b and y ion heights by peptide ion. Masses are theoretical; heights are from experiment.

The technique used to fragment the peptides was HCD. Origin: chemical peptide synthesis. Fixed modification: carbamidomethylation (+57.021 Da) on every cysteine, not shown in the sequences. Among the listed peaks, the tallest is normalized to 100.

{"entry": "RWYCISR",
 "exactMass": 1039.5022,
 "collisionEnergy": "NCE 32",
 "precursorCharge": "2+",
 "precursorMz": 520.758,
 "mzs": [175.119, 262.151, 333.644, 343.188, 375.235, 433.703, 506.251, 535.266, 666.282, 698.329, 779.366, 866.398, 884.408],
 "intensities": [75.0, 9.0, 8.0, 6.0, 5.0, 7.0, 28.0, 14.0, 42.0, 51.0, 32.0, 41.0, 100.0],
 "ann": ["y1", "y2", "b4^2", "b2", "y3", "b6^2", "b3", "y4", "b4", "y5", "b5", "b6", "y6"]}

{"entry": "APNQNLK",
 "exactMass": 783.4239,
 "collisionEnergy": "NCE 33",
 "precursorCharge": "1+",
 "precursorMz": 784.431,
 "mzs": [147.113, 169.097, 260.197, 283.140, 374.240, 411.199, 502.298, 525.242, 616.341, 638.326, 713.394],
 "intensities": [20.0, 26.0, 16.0, 25.0, 69.0, 74.0, 57.0, 100.0, 56.0, 80.0, 91.0],
 "ann": ["y1", "b2", "y2", "b3", "y3", "b4", "y4", "b5", "y5", "b6", "y6"]}

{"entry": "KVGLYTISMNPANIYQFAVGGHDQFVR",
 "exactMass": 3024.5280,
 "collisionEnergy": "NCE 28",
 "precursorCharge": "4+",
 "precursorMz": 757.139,
 "mzs": [175.119, 228.171, 274.187, 398.276, 401.204, 421.256, 429.714, 431.755, 458.225, 497.276, 507.759, 508.585, 543.278, 546.279, 549.314, 554.297, 561.340, 602.823, 616.812, 638.342, 640.323, 662.387, 664.341, 678.338, 680.841, 695.363, 751.905, 762.373, 775.471, 801.400, 818.915, 858.422, 862.503, 875.937, 911.455, 915.443, 959.982, 993.544, 1014.512, 1017.003, 1082.523, 1085.549, 1107.587, 1126.039, 1232.617, 1275.677, 1360.676, 1389.719, 1523.739],
 "intensities": [11.0, 2.0, 3.0, 9.0, 2.0, 3.0, 2.0, 9.0, 7.0, 2.0, 9.0, 2.0, 10.0, 6.0, 14.0, 15.0, 11.0, 13.0, 26.0, 4.0, 72.0, 21.0, 10.0, 8.0, 23.0, 5.0, 13.0, 100.0, 30.0, 7.0, 27.0, 12.0, 35.0, 91.0, 22.0, 57.0, 98.0, 26.0, 21.0, 15.0, 3.0, 22.0, 55.0, 4.0, 17.0, 3.0, 7.0, 2.0, 7.0],
 "ann": ["y1", "b2", "y2", "b4", "y6^2", "y3", "y7^2", "b8^2", "y8^2", "b9^2", "y9^2", "y13^3", "y10^2", "y14^3", "y4", "b10^2", "b5", "b11^2", "y11^2", "b12^2", "y17^3", "b6", "y5", "y18^3", "y12^2", "b13^2", "b14^2", "y13^2", "b7", "y6", "y14^2", "y7", "b8", "y15^2", "y16^2", "y8", "y17^2", "b9", "y9", "y18^2", "y19^2", "y10", "b10", "y20^2", "y11", "b12", "y12", "b13", "y13"]}

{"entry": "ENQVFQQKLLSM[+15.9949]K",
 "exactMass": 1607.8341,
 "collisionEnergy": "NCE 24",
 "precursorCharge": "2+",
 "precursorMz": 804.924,
 "mzs": [294.148, 372.151, 381.180, 471.220, 494.264, 607.348, 683.382, 735.443, 740.403, 874.405, 991.560, 1115.584, 1138.629, 1228.668, 1237.697],
 "intensities": [18.0, 62.0, 74.0, 39.0, 22.0, 28.0, 25.0, 19.0, 21.0, 14.0, 24.0, 29.0, 100.0, 44.0, 35.0],
 "ann": ["y2", "b3", "y3", "b4", "y4", "y5", "y11^2", "y6", "y12^2", "b7", "y8", "b9", "y9", "b10", "y10"]}

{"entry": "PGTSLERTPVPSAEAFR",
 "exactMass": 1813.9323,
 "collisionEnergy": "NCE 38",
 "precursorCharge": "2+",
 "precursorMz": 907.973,
 "mzs": [155.081, 175.119, 256.129, 322.187, 343.161, 393.224, 585.288, 615.833, 741.389, 777.389, 842.437, 876.457, 973.510, 1038.558, 1074.558, 1422.722],
 "intensities": [25.0, 100.0, 36.0, 12.0, 18.0, 62.0, 17.0, 35.0, 25.0, 72.0, 14.0, 9.0, 100.0, 51.0, 46.0, 30.0],
 "ann": ["b2", "y1", "b3", "y2", "b4", "y3", "b6", "y11^2", "b7", "y7", "b8", "y8", "y9", "b10", "y10", "b14"]}

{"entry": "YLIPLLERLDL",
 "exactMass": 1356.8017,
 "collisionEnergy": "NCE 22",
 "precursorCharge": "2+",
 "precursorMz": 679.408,
 "mzs": [132.102, 277.155, 390.239, 484.792, 487.292, 516.314, 541.334, 600.376, 613.861, 645.357, 713.460, 758.441, 871.525, 968.578, 998.603, 1081.662, 1111.687],
 "intensities": [1.0, 63.0, 25.0, 42.0, 1.0, 3.0, 22.0, 2.0, 4.0, 3.0, 1.0, 4.0, 2.0, 100.0, 1.0, 9.0, 3.0],
 "ann": ["y1", "b2", "b3", "y8^2", "b4", "y4", "y9^2", "b5", "b10^2", "y5", "b6", "y6", "y7", "y8", "b8", "y9", "b9"]}

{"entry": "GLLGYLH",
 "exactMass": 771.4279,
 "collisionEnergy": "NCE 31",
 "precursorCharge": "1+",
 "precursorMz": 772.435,
 "mzs": [156.077, 171.113, 269.161, 284.197, 341.218, 432.224, 489.246, 504.282, 602.330, 617.366],
 "intensities": [100.0, 11.0, 61.0, 14.0, 23.0, 11.0, 26.0, 27.0, 12.0, 8.0],
 "ann": ["y1", "b2", "y2", "b3", "b4", "y3", "y4", "b5", "y5", "b6"]}

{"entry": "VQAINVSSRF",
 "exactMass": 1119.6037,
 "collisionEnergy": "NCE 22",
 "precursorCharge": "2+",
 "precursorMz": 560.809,
 "mzs": [166.086, 228.134, 299.171, 322.187, 409.219, 412.255, 447.246, 478.270, 496.251, 511.275, 526.298, 595.320, 625.367, 709.363, 822.447, 893.484, 1021.543],
 "intensities": [2.0, 100.0, 52.0, 2.0, 5.0, 16.0, 2.0, 17.0, 31.0, 18.0, 4.0, 10.0, 6.0, 32.0, 17.0, 62.0, 1.0],
 "ann": ["y1", "b2", "b3", "y2", "y3", "b4", "y8^2", "b9^2", "y4", "y9^2", "b5", "y5", "b6", "y6", "y7", "y8", "y9"]}

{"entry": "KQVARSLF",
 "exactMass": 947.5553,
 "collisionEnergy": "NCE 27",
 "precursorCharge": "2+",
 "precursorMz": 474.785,
 "mzs": [166.086, 257.161, 335.703, 356.229, 392.245, 410.737, 522.303, 583.367, 593.341, 692.409, 783.484, 820.468],
 "intensities": [12.0, 6.0, 2.0, 5.0, 21.0, 2.0, 3.0, 2.0, 25.0, 86.0, 5.0, 100.0],
 "ann": ["y1", "b2", "b6^2", "b3", "b7^2", "y7^2", "y4", "b5", "y5", "y6", "b7", "y7"]}

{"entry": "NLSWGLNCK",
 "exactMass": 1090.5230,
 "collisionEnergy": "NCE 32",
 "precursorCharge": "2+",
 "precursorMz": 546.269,
 "mzs": [147.113, 228.134, 307.143, 315.166, 389.189, 421.186, 534.270, 558.267, 591.292, 777.371, 864.403, 977.487],
 "intensities": [3.0, 47.0, 20.0, 9.0, 2.0, 26.0, 11.0, 3.0, 59.0, 42.0, 100.0, 2.0],
 "ann": ["y1", "b2", "y2", "b3", "y6^2", "y3", "y4", "b5", "y5", "y6", "y7", "y8"]}

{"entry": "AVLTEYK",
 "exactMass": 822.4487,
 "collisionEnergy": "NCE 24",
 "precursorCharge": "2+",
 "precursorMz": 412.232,
 "mzs": [147.113, 171.113, 284.197, 310.176, 327.179, 376.713, 439.219, 540.266, 653.350, 752.419],
 "intensities": [2.0, 37.0, 2.0, 17.0, 7.0, 1.0, 5.0, 26.0, 100.0, 4.0],
 "ann": ["y1", "b2", "b3", "y2", "y5^2", "y6^2", "y3", "y4", "y5", "y6"]}

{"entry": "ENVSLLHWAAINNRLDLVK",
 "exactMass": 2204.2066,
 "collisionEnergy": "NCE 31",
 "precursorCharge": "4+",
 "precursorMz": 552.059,
 "mzs": [147.113, 244.093, 246.181, 343.161, 359.265, 474.292, 486.285, 517.291, 542.827, 554.986, 578.346, 587.376, 592.681, 613.864, 621.691, 654.714, 687.041, 692.729, 706.904, 775.434, 831.976, 971.563, 1155.684, 1226.722, 1412.801],
 "intensities": [50.0, 23.1, 12.8, 2.6, 17.9, 1.3, 2.6, 73.1, 10.3, 35.9, 16.7, 1.3, 32.1, 46.1, 100.0, 24.4, 3.8, 3.8, 98.7, 46.1, 11.5, 5.1, 3.8, 5.1, 1.3],
 "ann": ["y1", "b2", "y2", "b3", "y3", "y4", "y8^2", "y13^3", "y9^2", "y14^3", "y10^2", "y5", "y15^3", "y11^2", "y16^3", "y17^3", "b18^3", "y18^3", "y12^2", "y13^2", "y14^2", "y8", "y10", "y11", "y12"]}

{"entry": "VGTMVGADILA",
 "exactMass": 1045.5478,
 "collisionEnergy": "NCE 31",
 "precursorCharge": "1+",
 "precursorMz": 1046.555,
 "mzs": [203.139, 258.145, 389.185, 488.254, 545.275, 616.312, 658.377, 731.339, 844.423, 957.507],
 "intensities": [7.0, 41.0, 98.0, 50.0, 10.0, 22.0, 7.0, 100.0, 28.0, 5.0],
 "ann": ["y2", "b3", "b4", "b5", "b6", "b7", "y7", "b8", "b9", "b10"]}

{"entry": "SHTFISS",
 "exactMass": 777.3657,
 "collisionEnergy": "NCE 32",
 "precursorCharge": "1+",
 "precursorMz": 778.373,
 "mzs": [225.098, 326.146, 473.214, 586.298, 673.330],
 "intensities": [100.0, 66.0, 33.0, 19.0, 7.0],
 "ann": ["b2", "b3", "b4", "b5", "b6"]}